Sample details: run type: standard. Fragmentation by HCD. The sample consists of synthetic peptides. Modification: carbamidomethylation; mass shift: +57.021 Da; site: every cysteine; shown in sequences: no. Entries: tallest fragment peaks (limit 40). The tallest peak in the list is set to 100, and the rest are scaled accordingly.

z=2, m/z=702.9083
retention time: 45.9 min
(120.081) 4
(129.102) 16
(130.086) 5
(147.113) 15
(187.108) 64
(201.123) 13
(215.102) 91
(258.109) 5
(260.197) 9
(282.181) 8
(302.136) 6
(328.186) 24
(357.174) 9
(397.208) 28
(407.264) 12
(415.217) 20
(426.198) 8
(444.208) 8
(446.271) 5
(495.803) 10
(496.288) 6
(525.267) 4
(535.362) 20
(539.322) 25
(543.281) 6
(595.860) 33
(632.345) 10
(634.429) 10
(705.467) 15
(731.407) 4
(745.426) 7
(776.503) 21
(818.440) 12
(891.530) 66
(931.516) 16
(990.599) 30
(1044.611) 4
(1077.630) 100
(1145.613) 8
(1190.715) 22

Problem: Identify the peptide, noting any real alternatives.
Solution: DVISVDAAVKFIK (prob. 99%)

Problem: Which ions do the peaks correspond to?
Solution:
| m/z | ion |
|---|---|
| 120.081 | Imm-F |
| 129.102 | y1-H2O |
| 130.086 | y1-NH3 |
| 147.113 | y1 |
| 187.108 | a2 |
| 201.123 | int IS |
| 215.102 | b2 |
| 258.109 | int DAA |
| 260.197 | y2 |
| 302.136 | int SVD |
| 328.186 | b3 |
| 397.208 | b4-H2O |
| 407.264 | y3 |
| 415.217 | b4 |
| 446.271 | y8++ |
| 495.803 | y9++ |
| 535.362 | y4 |
| 539.322 | y10++ |
| 595.860 | y11++ |
| 634.429 | y5 |
| 705.467 | y6 |
| 776.503 | y7 |
| 891.530 | y8 |
| 990.599 | y9 |
| 1077.630 | y10 |
| 1145.613 | b11 |
| 1190.715 | y11 |

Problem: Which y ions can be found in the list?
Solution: y1, y2, y3, y4, y5, y6, y7, y8, y9, y10 and y11.